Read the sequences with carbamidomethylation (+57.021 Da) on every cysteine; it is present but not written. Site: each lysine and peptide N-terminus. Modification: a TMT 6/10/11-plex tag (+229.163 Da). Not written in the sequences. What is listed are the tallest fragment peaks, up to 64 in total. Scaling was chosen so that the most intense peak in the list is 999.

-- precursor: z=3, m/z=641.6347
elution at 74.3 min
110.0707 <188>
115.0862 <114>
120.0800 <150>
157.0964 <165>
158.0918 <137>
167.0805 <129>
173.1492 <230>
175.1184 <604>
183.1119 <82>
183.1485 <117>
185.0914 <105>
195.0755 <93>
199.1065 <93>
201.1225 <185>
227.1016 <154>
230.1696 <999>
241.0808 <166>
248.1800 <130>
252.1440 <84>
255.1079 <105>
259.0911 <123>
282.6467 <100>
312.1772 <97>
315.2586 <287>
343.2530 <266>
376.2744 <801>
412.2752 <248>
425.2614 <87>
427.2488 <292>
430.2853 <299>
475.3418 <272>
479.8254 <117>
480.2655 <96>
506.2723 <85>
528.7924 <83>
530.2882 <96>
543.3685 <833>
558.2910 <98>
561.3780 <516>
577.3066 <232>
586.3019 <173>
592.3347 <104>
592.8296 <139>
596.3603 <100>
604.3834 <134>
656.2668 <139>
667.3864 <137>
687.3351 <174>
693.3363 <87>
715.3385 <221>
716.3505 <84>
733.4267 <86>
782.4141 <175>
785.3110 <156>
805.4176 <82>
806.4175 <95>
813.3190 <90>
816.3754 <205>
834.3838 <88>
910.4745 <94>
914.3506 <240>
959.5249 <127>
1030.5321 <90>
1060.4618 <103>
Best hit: S[Phospho]QMEEVQDELIHR
Assignment confidence: very high, 99%
Modifications: phosphorylation on S1
Theoretical neutral mass: 1921.8808 Da
Precursor mass error: +0.8 ppm
Intensity explained: 31%
Backbone bonds with an ion: 9 of 12
Taxon: Homo sapiens
Observed mass: 1921.882 Da
Residues the ladder does not order: S1-M3, E9-L10
Annotated peaks:
m/z 230.1696: cleaved tag
m/z 175.1184: y(1)
m/z 427.2488: b(2)-H3PO4
m/z 914.3506: b(5)
m/z 816.3754: b(5)-H3PO4
m/z 110.0707: imm. H
m/z 782.4141: y(6)
m/z 687.3351: b(4)-H3PO4
m/z 785.3110: b(4)
m/z 656.2668: b(3)
m/z 158.0918: y(1)-NH3
m/z 667.3864: y(5)
m/z 558.2910: b(3)-H3PO4
m/z 312.1772: y(2)
m/z 910.4745: y(7)
m/z 425.2614: y(3)

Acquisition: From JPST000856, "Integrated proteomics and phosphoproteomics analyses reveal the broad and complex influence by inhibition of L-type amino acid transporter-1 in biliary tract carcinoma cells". Sample organism: Homo sapiens. The sample: strain: HuCCT1; material: biliary tract cancer cells; extract: IMAC phosphopeptide enrichment. Digestion enzyme: trypsin. The measurements were made on Q Exactive.